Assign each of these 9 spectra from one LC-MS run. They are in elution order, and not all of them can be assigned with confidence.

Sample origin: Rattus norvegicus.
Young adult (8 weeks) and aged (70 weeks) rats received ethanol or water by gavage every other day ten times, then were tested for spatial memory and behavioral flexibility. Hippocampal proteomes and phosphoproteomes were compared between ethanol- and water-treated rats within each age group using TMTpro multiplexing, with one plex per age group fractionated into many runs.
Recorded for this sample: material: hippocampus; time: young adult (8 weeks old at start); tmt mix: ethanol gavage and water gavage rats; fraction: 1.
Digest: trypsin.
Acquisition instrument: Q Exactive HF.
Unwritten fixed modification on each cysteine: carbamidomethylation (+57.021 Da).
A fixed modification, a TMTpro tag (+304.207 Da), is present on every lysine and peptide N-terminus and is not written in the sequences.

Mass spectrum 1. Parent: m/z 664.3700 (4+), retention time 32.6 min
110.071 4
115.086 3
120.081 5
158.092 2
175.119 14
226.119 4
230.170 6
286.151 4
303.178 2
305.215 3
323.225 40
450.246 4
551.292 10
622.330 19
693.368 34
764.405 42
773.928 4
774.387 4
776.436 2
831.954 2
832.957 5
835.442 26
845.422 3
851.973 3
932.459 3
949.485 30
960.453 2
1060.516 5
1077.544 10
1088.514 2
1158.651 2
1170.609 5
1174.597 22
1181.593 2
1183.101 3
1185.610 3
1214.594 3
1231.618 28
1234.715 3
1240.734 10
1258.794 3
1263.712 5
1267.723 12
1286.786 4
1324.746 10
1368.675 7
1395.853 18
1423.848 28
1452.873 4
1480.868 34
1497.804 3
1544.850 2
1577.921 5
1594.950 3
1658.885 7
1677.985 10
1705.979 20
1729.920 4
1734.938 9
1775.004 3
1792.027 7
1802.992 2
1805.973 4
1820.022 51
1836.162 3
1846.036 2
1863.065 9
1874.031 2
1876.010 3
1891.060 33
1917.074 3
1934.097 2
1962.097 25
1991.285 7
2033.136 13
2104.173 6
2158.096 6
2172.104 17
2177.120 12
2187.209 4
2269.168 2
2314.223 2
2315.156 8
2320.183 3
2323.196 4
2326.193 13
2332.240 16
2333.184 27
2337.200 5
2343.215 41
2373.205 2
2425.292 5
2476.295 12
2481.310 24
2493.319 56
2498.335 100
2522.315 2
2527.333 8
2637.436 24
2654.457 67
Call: unknown

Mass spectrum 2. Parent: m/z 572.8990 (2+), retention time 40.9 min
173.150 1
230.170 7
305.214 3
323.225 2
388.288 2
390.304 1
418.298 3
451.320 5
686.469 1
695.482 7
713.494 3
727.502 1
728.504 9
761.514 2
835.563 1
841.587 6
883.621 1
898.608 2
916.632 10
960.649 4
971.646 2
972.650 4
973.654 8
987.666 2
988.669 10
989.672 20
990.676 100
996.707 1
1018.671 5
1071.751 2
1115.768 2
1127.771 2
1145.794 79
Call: unknown

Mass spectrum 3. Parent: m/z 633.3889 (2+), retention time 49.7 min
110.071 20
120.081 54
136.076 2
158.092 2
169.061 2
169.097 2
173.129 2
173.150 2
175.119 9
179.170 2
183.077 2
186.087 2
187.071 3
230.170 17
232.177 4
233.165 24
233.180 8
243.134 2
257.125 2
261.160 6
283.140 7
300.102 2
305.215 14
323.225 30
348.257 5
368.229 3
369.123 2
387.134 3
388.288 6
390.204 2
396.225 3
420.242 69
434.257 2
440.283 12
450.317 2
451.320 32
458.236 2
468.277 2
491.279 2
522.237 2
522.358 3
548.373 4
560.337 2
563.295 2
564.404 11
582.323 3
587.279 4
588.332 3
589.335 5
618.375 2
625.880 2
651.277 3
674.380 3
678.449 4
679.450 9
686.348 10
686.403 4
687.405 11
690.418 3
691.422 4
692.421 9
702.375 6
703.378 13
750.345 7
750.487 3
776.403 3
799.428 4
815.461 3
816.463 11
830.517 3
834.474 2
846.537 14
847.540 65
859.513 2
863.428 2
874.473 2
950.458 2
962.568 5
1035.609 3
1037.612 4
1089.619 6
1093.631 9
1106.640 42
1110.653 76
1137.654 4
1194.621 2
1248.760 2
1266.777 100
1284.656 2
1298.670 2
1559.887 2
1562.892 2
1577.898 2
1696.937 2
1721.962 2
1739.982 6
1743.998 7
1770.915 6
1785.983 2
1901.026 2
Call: no peptide assigned

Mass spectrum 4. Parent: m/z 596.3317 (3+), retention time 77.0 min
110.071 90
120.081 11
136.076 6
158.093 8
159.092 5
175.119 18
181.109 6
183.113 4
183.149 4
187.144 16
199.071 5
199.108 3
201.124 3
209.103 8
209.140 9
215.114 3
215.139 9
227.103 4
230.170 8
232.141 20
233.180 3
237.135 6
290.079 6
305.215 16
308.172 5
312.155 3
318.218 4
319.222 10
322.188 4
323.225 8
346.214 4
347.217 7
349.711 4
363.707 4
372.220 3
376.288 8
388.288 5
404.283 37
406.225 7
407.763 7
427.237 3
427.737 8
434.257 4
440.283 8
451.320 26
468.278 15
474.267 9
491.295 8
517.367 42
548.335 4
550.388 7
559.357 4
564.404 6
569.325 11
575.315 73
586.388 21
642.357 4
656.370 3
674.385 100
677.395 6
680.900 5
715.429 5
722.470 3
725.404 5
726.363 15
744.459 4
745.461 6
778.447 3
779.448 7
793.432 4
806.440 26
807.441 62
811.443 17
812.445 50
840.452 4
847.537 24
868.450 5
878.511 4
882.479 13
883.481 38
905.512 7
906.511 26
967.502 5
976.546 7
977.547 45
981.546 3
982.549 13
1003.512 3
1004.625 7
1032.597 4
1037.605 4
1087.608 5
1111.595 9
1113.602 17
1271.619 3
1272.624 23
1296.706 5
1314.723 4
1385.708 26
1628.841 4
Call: no peptide assigned

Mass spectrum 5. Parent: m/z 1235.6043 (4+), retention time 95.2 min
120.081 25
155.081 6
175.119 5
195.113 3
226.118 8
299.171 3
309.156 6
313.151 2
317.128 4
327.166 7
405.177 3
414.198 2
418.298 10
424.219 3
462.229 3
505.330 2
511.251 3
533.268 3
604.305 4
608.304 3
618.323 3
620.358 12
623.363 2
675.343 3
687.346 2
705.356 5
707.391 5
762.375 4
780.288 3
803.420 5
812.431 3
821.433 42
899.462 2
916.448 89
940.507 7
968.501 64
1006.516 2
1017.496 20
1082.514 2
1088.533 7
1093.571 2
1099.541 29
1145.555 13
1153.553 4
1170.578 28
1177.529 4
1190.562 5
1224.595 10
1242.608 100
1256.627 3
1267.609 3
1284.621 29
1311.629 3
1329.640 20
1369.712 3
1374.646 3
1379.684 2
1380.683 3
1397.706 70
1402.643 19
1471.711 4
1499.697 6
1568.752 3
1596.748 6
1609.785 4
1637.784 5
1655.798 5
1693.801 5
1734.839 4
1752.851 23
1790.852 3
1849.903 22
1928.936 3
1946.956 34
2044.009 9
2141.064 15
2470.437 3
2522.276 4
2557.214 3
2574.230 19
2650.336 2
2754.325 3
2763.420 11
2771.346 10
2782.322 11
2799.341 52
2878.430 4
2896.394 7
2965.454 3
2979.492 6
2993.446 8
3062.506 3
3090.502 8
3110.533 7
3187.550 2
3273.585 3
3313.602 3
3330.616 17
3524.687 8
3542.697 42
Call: no peptide assigned

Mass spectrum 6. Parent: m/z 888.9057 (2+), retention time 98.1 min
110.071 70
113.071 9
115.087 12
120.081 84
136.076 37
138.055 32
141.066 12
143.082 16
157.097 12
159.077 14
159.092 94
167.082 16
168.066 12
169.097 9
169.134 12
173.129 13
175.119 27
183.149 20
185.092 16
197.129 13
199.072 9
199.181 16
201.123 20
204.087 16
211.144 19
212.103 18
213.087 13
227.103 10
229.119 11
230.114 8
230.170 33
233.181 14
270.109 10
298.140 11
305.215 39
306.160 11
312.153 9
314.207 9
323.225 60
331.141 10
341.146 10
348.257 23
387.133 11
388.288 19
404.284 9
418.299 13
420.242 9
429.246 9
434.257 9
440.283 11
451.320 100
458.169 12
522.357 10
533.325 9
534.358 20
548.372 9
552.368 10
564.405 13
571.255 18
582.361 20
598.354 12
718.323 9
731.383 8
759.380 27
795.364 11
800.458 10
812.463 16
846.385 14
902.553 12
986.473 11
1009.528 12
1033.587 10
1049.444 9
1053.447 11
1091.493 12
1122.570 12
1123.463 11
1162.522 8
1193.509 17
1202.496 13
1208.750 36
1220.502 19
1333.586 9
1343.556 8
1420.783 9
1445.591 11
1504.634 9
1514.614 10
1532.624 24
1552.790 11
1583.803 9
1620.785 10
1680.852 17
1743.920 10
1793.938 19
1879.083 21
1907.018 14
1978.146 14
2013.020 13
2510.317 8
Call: no reliable match

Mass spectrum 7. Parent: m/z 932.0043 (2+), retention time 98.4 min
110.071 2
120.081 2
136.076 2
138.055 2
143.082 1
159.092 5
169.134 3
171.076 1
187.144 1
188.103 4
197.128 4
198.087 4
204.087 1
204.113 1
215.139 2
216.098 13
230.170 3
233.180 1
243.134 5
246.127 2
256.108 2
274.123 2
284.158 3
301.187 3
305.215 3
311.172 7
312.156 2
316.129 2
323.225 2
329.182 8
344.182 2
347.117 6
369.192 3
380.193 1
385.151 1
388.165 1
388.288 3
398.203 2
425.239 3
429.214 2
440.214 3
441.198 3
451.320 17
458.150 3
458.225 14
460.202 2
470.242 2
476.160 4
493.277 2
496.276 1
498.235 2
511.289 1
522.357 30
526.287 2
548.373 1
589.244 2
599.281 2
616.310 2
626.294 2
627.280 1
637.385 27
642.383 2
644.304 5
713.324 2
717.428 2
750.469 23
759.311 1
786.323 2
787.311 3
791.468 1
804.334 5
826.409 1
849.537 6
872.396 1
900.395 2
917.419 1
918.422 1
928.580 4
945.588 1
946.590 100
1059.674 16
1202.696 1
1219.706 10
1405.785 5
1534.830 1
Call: no peptide assigned

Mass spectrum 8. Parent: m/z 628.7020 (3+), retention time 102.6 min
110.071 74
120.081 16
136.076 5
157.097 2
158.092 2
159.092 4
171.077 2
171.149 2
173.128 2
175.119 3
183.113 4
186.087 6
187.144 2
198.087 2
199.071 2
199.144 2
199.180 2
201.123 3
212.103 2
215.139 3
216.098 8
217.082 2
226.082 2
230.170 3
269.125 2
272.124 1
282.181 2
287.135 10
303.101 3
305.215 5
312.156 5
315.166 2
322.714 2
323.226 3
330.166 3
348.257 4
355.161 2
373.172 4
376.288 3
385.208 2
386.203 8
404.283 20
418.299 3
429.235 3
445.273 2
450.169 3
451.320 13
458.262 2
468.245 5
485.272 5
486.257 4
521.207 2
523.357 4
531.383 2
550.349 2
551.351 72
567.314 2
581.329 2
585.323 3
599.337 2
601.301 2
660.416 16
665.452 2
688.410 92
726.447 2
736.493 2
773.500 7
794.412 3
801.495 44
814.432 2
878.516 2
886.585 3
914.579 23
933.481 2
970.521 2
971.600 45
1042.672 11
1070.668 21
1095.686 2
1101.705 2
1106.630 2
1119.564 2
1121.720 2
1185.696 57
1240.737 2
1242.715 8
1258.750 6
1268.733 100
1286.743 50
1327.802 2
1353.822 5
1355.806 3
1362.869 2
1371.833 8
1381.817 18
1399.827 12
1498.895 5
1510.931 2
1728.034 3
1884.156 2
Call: no reliable match

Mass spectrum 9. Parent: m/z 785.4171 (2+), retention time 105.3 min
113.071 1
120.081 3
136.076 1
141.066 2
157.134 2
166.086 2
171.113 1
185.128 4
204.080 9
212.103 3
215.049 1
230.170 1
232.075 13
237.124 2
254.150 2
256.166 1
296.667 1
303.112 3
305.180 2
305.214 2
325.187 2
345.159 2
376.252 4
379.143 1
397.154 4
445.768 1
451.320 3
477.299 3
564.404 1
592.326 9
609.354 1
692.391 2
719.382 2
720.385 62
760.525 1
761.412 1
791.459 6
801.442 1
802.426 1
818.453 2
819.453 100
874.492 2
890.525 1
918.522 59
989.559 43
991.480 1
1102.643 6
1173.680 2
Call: no confident match